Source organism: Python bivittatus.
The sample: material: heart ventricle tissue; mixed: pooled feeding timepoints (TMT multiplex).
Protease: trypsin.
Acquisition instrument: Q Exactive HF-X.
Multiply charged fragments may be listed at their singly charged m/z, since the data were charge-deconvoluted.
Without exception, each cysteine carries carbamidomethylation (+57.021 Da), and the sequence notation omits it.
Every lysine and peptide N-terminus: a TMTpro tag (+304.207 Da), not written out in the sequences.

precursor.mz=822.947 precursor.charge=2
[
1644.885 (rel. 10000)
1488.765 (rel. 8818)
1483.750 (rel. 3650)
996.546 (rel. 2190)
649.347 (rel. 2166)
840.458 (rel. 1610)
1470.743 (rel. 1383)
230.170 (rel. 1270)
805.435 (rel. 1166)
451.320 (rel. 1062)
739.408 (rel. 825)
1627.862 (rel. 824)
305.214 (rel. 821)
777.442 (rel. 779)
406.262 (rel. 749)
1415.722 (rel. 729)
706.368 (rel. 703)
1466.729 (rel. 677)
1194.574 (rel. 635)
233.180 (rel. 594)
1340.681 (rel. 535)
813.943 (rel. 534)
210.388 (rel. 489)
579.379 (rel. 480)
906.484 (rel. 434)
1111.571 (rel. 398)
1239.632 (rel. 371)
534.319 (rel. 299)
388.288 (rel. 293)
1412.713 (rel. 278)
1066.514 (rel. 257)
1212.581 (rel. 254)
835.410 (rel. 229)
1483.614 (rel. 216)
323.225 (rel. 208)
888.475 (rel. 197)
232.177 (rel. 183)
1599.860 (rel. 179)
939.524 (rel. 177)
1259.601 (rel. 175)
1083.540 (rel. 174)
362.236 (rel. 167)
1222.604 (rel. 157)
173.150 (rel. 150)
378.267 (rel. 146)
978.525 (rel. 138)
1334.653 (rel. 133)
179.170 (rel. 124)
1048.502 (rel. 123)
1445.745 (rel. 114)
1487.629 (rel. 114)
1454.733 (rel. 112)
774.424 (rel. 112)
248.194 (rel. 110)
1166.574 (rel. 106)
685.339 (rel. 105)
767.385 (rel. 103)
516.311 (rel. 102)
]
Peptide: TQN(deam)GVTCQK
Confidence in the match: 0.99
Molecular formula: C56[13C]14H119N15[15N]4O23S
Monoisotopic mass: 1643.8798 Da
Backbone bonds with an ion: 8 of 8
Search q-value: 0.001
Protein match: Plasminogen (PLG, A0A9F5J4Y1)
Position in protein: 118-126
Species: Python bivittatus
Order not shown by the fragments: none
Explained peaks: intact tag 305.21 | a1 378.27 | b1 406.26 | y1 451.32 | b2-H2O 516.31 | b2 534.32 | y2 579.38 | b3 649.35 | b4 706.37 | y3 739.41 | a5 777.44 | b5 805.44 | p-H2O(2+) 813.94 | y4 840.46 | b6-H2O 888.48 | b6 906.48 | y5 939.52 | y6 996.55 | b7-H2O 1048.50 | b7 1066.51 | y7 1111.57 | a8 1166.57 | b8 1194.57 | y8-NH3 1222.60 | y8 1239.63 | p 1644.89